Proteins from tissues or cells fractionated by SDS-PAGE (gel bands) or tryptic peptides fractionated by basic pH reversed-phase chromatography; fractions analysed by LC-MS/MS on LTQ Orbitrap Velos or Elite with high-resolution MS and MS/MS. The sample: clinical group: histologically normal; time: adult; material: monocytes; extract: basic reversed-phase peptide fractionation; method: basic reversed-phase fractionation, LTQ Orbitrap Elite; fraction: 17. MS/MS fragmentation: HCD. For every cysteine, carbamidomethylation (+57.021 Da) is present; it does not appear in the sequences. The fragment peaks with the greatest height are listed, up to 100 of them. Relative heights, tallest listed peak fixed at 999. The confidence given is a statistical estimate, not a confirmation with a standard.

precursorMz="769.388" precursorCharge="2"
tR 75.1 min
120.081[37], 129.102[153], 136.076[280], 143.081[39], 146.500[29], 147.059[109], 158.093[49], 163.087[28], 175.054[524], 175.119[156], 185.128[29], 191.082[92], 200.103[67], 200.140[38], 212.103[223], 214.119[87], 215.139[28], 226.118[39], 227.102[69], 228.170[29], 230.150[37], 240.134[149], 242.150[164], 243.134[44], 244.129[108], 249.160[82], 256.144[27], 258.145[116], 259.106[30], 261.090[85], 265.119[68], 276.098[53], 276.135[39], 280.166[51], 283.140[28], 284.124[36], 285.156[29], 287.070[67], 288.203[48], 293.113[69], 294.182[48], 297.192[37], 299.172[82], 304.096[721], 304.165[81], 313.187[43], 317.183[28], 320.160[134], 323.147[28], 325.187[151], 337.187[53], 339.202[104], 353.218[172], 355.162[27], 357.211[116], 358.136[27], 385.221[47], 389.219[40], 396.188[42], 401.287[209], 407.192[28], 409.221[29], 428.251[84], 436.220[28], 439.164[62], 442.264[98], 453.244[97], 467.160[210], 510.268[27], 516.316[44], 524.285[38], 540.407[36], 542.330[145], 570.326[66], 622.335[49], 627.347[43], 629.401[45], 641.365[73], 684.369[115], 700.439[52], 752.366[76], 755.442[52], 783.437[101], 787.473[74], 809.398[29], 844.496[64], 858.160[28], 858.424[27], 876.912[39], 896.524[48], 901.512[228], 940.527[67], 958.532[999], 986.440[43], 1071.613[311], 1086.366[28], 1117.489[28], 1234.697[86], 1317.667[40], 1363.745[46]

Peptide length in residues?
It has 14 residues.

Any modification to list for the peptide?
The answer is yes: carbamylation on the N-terminus.

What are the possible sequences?
(+43.01)-MEYLGGGSALDLLR
Certainty: 99%

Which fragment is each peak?
136.076 immonium Y | 147.059 a1+ | 158.093 y1-NH3+ | 175.054 b1+ | 175.119 y1+ | 185.128 int. AL | 259.106 int. GGGS | 265.119 int. EY-CO | 276.098 a2+ | 285.156 int. LGGG | 288.203 y2+ | 293.113 int. EY | 304.096 b2+ | 401.287 y3+ | 439.164 a3+ | 467.160 b3+ | 516.316 y4+ | 629.401 y5+ | 700.439 y6+ | 787.473 y7+ | 844.496 y8+ | 901.512 y9+ | 940.527 y10-H2O+ | 958.532 y10+ | 1071.613 y11+ | 1234.697 y12+

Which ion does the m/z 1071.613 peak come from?
m/z 1071.613 is due to y11+, that is, the last 11 residues (LGGGSALDLLR), charge 1+.

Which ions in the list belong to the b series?
b1, b2 and b3.